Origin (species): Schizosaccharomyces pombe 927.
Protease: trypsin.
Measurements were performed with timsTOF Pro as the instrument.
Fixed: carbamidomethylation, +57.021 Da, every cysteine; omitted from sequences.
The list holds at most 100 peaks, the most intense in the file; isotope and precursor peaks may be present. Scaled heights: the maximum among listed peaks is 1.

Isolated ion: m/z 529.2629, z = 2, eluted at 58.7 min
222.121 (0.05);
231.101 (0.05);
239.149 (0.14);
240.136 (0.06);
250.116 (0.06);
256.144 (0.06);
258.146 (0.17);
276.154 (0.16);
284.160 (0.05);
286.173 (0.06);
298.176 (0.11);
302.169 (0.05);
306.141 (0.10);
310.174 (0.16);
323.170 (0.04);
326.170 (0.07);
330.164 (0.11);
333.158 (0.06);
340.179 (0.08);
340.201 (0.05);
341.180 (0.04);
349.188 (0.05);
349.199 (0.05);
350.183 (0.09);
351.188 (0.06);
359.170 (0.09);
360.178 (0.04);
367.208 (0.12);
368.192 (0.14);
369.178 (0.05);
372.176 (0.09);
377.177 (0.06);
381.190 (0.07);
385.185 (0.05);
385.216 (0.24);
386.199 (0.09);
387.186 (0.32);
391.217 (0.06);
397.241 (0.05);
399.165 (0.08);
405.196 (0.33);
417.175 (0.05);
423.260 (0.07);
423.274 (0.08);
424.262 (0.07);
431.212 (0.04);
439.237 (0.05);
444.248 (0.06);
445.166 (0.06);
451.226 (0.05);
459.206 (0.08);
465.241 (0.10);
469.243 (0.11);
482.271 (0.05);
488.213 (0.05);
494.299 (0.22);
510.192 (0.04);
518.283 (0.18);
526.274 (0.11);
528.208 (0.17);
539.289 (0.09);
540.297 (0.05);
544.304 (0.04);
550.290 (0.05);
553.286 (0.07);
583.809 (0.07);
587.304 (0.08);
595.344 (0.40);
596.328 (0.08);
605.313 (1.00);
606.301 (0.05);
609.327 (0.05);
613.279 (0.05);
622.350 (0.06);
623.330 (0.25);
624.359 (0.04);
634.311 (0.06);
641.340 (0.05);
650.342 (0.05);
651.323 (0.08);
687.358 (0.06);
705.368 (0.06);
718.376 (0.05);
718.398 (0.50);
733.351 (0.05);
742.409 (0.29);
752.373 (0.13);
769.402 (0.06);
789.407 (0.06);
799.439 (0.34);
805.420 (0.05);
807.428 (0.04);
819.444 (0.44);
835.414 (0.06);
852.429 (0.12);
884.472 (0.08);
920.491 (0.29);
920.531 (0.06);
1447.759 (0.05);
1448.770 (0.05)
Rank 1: EEGFTALYK, 0.99
Precursor error: -1.4 ppm
Share of listed intensity explained: 16%
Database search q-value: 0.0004
Species: Schizosaccharomyces pombe
Residues whose order the peaks leave open: Y8-K9
Matched peaks: 310.174 y2; 423.260 y3; 494.299 y4; 595.344 y5; 298.176 y5 2+; 742.409 y6; 799.439 y7; 391.217 y7-H2O 2+; 445.166 b4-H2O; 231.101 a2